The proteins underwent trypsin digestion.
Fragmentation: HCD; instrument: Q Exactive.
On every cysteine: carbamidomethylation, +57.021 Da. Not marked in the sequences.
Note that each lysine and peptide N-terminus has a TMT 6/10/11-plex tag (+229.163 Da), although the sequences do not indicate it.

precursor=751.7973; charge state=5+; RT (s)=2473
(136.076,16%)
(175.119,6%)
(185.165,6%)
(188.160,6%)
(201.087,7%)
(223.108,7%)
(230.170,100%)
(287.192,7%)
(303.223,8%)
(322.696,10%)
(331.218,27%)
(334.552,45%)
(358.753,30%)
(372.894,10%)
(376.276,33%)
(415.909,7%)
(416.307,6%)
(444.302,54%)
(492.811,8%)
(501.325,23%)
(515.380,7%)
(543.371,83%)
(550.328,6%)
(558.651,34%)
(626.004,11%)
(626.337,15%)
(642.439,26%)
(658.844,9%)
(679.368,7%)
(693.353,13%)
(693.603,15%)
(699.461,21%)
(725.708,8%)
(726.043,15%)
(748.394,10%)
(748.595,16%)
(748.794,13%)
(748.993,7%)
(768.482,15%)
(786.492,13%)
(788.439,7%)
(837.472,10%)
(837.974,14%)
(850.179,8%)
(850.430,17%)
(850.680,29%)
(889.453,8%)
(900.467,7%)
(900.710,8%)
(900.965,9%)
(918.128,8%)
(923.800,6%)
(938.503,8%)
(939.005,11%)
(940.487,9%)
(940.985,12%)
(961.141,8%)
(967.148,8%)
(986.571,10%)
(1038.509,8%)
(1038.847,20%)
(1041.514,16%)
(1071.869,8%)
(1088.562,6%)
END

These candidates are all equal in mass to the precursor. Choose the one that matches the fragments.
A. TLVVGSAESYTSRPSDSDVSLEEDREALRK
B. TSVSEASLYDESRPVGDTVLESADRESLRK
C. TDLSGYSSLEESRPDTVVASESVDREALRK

Candidate A: TLVVGSAESYTSRPSDSDVSLEEDREALRK. Count of matched b and y ions: 23 for A, 2 for B and 6 for C.

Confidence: confident, 99%
Peak labels:
ion	m/z
immonium Y	136.076
internal AE	201.087
tag ion	230.170
a1	303.223
b1	331.218
y6 3+	334.552
y4 2+	358.753
y7 3+	372.894
y1	376.276
y8 3+	415.909
a2	416.307
b2	444.302
y6-NH3 2+	492.811
y6 2+	501.325
a3	515.380
b3	543.371
y7-NH3 2+	550.328
y12 3+	558.651
y14 3+	626.004
y14 3+ M+1	626.337
b4	642.439
y9-NH3 2+	679.368
y16 3+	693.353
b5	699.461
y17 3+	725.708
y17 3+ M+1	726.043
prec-NH3 5+	748.394
prec-NH3 5+ M+1	748.595
prec-NH3 5+ M+2	748.794
prec-NH3 5+ M+3	748.993
b6-H2O	768.482
b6	786.492
y12 2+	837.472
y12 2+ M+1	837.974
y22 3+	923.800
y14 2+	938.503
y14 2+ M+1	939.005
b16 2+	940.487
b16 2+ M+1	940.985
b8	986.571
y26 3+	1038.509
y26 3+ M+1	1038.847
b18 2+	1041.514